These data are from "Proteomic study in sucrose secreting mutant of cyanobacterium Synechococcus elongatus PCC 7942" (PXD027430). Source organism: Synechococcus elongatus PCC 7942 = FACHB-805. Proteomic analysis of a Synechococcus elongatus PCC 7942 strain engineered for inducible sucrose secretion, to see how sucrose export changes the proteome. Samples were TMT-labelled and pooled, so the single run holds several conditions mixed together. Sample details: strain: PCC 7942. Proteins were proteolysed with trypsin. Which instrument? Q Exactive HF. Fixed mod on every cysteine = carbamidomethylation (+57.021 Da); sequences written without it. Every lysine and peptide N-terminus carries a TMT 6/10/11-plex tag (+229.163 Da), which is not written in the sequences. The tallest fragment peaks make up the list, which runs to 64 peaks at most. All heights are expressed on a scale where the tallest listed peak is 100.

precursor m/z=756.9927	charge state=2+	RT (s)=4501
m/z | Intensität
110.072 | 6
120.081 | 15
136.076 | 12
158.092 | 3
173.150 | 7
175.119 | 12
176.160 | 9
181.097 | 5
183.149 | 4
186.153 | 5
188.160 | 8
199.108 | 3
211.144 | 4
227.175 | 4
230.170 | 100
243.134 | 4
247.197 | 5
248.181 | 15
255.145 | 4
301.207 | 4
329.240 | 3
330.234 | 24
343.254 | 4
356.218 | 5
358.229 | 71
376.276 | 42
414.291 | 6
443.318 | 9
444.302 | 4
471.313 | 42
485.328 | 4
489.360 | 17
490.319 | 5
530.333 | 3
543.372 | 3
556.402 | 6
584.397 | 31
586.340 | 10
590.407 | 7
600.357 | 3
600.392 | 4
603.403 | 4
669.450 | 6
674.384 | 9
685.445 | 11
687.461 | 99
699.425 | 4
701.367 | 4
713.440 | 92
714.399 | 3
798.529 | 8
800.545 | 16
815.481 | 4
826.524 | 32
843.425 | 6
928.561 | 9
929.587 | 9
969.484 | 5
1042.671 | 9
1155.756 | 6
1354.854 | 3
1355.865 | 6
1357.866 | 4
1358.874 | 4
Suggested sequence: QLLEIPTLK (confidence 99%)
Mods: only the fixed ones | Bond coverage: 8 of 8 | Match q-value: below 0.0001 | Observed mass: 1511.971 Da
Peak identities:
181.097  int(PT-18)
183.149  int(IP-28)
199.108  int(PT)
211.144  int(IP)
227.175  int(LL)
230.170  tag ion
243.134  int(LE)
330.234  a1
356.218  int(LLE)
358.229  b1
376.276  y1
443.318  a2
471.313  b2
489.360  y2
556.402  a3
584.397  b3
590.407  y3
669.450  y4-18
685.445  a4
687.461  y4
713.440  b4
798.529  a5
800.545  y5
826.524  b5
929.587  y6
1042.671  y7
1155.756  y8